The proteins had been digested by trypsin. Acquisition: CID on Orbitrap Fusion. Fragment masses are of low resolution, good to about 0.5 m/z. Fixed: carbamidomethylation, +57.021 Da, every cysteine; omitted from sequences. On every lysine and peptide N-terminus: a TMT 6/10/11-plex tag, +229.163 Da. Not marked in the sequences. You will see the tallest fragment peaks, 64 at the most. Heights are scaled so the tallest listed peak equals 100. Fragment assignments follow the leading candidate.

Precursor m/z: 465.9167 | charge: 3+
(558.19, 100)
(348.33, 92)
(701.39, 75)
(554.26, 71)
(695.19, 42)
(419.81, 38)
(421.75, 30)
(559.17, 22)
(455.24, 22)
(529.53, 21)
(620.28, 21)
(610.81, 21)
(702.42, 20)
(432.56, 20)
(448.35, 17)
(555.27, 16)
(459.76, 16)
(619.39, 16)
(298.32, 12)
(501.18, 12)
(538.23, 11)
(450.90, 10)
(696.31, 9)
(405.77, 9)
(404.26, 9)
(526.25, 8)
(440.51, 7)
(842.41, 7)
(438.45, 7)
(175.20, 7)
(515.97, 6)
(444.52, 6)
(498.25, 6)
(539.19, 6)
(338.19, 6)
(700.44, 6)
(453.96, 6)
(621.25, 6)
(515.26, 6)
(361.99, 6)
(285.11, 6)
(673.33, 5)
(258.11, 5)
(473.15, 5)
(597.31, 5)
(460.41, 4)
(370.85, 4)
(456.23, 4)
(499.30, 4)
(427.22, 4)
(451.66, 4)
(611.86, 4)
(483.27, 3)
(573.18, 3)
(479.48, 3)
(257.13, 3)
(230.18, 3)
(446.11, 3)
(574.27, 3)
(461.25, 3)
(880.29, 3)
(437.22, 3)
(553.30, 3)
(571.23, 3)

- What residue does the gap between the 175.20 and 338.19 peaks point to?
  The gap equals 162.99 and corresponds to tyrosine (Y), which has a residue mass of 163.06.

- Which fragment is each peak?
  y(1): 175.20
y(2): 338.19
y(3): 501.18
y(4): 558.19
y(5): 695.19
y(5)²⁺: 348.33
y(6): 842.41
y(6)²⁺: 421.75
b(3): 455.24
b(4): 554.26
b(5): 701.39
b(6)²⁺: 419.81
b(7)²⁺: 448.35
b(8)²⁺: 529.53
b(3)-H2O: 437.22
a(3): 427.22
b(3) iso1: 456.23
y(4) iso1: 559.17
y(5) iso1: 696.31
b(5) iso1: 702.42

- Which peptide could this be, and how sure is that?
  GPAVFHGYYR - 99%

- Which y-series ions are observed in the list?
  y1, y2, y3, y4, y5 and y6.

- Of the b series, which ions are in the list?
  b3, b4, b5, b6, b7 and b8.